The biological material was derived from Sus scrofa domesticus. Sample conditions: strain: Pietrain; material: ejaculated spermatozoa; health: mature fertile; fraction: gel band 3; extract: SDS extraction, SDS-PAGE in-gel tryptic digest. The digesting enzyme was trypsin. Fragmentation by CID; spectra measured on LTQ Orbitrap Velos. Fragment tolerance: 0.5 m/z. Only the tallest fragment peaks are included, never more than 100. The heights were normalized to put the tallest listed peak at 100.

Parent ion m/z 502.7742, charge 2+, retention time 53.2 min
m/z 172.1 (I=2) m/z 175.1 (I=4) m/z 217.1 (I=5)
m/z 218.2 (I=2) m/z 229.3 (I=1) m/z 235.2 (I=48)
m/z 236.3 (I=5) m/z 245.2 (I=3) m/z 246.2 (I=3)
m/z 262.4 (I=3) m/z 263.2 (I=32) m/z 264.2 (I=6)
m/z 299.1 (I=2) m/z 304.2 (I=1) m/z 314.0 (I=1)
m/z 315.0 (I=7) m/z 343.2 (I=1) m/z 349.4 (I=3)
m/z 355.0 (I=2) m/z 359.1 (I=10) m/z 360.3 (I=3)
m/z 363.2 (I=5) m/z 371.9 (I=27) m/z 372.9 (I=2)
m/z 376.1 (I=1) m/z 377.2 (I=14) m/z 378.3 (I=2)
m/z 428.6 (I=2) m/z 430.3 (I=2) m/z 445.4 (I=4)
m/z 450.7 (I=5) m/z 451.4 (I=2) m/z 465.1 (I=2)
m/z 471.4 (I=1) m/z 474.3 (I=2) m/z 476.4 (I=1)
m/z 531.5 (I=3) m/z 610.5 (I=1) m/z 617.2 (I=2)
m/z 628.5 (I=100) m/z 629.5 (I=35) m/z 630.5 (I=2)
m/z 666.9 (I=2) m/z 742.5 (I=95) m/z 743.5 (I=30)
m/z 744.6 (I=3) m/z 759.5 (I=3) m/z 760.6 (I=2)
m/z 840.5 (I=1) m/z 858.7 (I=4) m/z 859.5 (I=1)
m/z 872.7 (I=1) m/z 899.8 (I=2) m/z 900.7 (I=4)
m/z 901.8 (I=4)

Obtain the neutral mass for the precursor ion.
That works out to 1003.534 Da: (m/z − 1.00728) × 2.

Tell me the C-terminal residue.
It is lysine (K).

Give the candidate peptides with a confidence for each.
DFNPTAIVK
Posterior probability: 99%

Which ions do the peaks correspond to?
246.2: y2
531.5: y5
628.5: y6
315.0: y6++
742.5: y7
371.9: y7++
445.4: y8++
263.2: b2
377.2: b3
474.3: b4
759.5: b7
858.7: b8
245.2: b2-H2O
235.2: a2
349.4: a3
359.1: b3-H2O or y3
378.3: b3 iso1
629.5: y6 iso1
743.5: y7 iso1
760.6: b7 iso1
859.5: b8 iso1

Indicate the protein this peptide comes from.
Hexokinase-2 (HKDC1, A0A8D0YV73), residues 54 to 62; number of other genes with the same peptide: 11.

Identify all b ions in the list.
b2, b3, b4, b7 and b8.